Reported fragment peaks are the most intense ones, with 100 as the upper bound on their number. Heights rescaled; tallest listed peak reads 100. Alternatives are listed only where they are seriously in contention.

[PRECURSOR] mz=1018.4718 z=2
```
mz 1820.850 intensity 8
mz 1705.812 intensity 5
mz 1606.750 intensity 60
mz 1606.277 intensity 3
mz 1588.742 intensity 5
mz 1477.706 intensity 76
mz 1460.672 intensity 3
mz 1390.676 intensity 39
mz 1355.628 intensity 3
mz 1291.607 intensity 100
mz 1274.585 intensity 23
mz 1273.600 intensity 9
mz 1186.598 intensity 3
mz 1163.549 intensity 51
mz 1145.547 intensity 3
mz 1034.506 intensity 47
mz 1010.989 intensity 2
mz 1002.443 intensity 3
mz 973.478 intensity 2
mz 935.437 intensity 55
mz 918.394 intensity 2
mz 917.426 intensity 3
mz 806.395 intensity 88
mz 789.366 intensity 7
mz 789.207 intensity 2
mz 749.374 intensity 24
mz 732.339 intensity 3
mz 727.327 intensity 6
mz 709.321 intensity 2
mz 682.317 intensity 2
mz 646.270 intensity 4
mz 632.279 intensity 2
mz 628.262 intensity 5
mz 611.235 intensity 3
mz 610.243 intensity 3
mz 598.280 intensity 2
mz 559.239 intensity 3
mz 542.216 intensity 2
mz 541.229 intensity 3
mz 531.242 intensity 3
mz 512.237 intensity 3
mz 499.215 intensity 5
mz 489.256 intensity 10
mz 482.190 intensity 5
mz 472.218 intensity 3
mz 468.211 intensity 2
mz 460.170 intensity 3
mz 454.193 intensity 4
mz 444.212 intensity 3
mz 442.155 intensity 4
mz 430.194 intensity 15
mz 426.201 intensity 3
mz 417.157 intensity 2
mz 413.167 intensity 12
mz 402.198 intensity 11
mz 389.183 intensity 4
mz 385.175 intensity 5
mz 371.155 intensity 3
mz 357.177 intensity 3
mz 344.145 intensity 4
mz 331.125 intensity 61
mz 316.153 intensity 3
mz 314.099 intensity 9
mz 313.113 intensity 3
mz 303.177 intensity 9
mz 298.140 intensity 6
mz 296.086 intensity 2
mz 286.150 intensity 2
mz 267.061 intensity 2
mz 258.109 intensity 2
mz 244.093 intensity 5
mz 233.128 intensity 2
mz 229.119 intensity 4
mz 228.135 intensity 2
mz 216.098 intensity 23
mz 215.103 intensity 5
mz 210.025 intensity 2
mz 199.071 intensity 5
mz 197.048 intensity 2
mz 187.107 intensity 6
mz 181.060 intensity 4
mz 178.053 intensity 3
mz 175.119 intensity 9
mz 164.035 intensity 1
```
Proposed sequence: SQDVESVQEVEGPYWQR (99%)
PTMs: none; Calculated mass: 2034.9283 Da; Error: +0.4 ppm; Bond coverage: 14 of 16; Protein: HEAT repeat-containing protein 1 (Heatr1, G3X9B1); Neutral mass: 2034.929 Da
Peak identities:
m/z 1291.607: y10
m/z 806.395: y6
m/z 1477.706: y12
m/z 331.125: b3
m/z 1606.750: y13
m/z 935.437: y7
m/z 1163.549: y9
m/z 1034.506: y8
m/z 1390.676: y11
m/z 749.374: y5
m/z 1274.585: y10-NH3
m/z 216.098: b2
m/z 430.194: b4
m/z 413.167: b4-NH3
m/z 402.198: a4
m/z 489.256: y3
m/z 303.177: y2
m/z 314.099: b3-NH3
m/z 1273.600: y10-H2O
m/z 175.119: y1
m/z 1820.850: y15
m/z 789.366: y6-NH3
m/z 187.107: SV internal
m/z 298.140: VES-H2O internal
m/z 727.327: b7-H2O
m/z 1588.742: y13-H2O
m/z 215.103: DV internal
m/z 244.093: QD internal
m/z 199.071: b2-NH3
m/z 1705.812: y14
m/z 628.262: b6-H2O
m/z 344.145: DVE internal
m/z 646.270: b6
m/z 229.119: VE internal
m/z 917.426: y7-H2O
m/z 357.177: VQE internal
m/z 559.239: b5
m/z 1460.672: y12-NH3
m/z 1002.443: b9
m/z 1145.547: y9-H2O
m/z 541.229: b5-H2O
m/z 531.242: a5
m/z 444.212: ESVQ internal
m/z 316.153: VES internal
m/z 313.113: b3-H2O
m/z 258.109: QE internal
m/z 286.150: y2-NH3
m/z 228.135: VQ internal

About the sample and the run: The sample originates from Mus musculus. Sample details: strain: EGFP-SSC cell line; material: spermatogonial stem cell lysate; treatment: H3K9me2 peptide bait; time: 48 h differentiation co-culture; extract: biotin-streptavidin peptide pull-down, on-bead digest. Protease for the digest: trypsin. Measurements were performed with Orbitrap Fusion Lumos as the instrument. The software merged each recognised isotope cluster into one peak at charge 1.